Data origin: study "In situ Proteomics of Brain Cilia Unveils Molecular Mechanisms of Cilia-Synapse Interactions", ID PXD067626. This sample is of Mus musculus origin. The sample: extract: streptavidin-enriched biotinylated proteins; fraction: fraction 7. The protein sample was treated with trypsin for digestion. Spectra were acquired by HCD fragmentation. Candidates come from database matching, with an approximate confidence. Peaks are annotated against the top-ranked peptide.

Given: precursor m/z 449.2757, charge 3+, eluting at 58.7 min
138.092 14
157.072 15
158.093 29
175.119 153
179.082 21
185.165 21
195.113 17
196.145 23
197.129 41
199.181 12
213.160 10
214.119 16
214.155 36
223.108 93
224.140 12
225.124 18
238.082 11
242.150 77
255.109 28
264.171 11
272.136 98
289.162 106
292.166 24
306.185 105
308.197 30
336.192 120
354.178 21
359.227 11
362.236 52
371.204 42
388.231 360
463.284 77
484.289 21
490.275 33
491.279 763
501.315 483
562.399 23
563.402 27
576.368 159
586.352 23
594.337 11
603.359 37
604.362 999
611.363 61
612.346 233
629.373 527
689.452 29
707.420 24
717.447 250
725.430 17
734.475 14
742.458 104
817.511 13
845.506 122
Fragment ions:
158.093	y1-NH3
175.119	y1
185.165	internal IV-CO
213.160	internal IV
214.119	internal VN
214.155	internal LQ-CO
242.150	internal LQ
272.136	y2-NH3
289.162	y2
362.236	b1
371.204	y3-NH3
388.231	y3
463.284	a2
484.289	y4-NH3
491.279	b2
501.315	y4
576.368	a3
586.352	b3-H2O
604.362	b3
612.346	y5-NH3
629.373	y5
689.452	a4
717.447	b4
725.430	y6-NH3
742.458	y6
817.511	a5
845.506	b5
Peptide: (+304.21)-GEILQIVNR 99%
Elemental formula: C53[13C]7H105N15[15N]2O17
Mass error: +0.2 ppm
Bond coverage: 8 of 8
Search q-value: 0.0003
Source protein: Protein PALS2 (Pals2, Q9JLB0)
Location: 259-267
Observed mass: 1344.805 Da
Residues whose order the peaks leave open: none